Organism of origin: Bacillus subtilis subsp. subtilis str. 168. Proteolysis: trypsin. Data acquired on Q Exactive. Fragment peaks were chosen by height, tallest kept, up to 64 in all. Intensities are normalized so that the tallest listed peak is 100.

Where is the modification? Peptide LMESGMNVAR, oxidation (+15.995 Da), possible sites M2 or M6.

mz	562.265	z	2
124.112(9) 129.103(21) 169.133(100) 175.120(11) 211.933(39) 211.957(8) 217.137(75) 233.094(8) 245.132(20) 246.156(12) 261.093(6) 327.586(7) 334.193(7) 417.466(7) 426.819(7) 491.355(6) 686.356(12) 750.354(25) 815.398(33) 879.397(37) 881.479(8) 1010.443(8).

The modification is on M6: LMESGM(ox)NVAR. What is seen for b2 at 245.132, y7 at 750.354 and y8 at 879.397 fits M6 and does not fit M2.

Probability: 99%
Peak assignments:
175.120  y1
246.156  y2
750.354  y7
879.397  y8
1010.443  y9
245.132  b2
686.356  y7-CH4SO
815.398  y8-CH4SO
217.137  a2